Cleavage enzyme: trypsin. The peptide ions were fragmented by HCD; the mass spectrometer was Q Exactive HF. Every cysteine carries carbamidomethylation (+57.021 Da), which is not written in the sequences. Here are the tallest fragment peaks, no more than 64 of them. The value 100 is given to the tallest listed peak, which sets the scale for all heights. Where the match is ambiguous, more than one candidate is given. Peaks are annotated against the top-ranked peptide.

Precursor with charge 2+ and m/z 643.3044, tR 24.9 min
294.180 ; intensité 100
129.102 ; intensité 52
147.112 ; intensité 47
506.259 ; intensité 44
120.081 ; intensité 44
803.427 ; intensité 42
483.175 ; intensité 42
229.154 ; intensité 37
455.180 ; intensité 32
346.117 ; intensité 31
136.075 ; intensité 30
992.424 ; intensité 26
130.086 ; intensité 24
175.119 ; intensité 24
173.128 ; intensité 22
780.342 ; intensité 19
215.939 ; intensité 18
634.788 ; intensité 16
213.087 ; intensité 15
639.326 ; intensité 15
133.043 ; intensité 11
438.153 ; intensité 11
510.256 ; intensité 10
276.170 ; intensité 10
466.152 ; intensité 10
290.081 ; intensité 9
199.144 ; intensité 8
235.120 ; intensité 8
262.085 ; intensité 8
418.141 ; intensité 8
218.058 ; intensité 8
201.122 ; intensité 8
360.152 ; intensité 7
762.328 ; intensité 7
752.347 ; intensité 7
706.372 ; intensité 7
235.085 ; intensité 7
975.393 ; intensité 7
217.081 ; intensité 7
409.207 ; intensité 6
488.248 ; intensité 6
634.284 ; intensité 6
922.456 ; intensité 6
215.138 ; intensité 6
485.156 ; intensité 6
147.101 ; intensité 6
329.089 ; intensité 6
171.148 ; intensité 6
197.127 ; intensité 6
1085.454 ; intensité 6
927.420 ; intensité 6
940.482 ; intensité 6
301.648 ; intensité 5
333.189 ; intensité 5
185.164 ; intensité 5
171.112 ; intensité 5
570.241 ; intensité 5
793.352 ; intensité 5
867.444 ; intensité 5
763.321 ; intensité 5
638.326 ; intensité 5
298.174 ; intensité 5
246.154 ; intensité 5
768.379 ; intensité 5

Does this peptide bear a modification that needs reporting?
No, none to report.

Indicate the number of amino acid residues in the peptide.
It contains 11 residues.

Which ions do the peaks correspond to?
y1 147.11; y2 294.18; y3 409.21; y4 506.26; y6 706.37; y7 803.43; y8 940.48; b2 218.06; b3 346.12; b4 483.18; b7 780.34; b9 992.42; y1-H2O 129.10; y1-NH3 130.09; y2-H2O 276.17; y4-H2O 488.25; b3-NH3 329.09; b4-NH3 466.15; b7-H2O 762.33; b7-NH3 763.32; b9-NH3 975.39; a1 133.04; a4 455.18; a7 752.35; parent-NH3^2 634.79; int. SL-CO 173.13; int. SL 201.12; int. PD 213.09; int. HP 235.12; int. PSL 298.17; int. PDF 360.15; int. PSLPD 510.26; imm. F 120.08

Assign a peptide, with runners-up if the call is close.
* CGQHPSLPDFK	99%

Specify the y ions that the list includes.
y1, y2, y3, y4, y6, y7 and y8.

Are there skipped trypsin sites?
None present.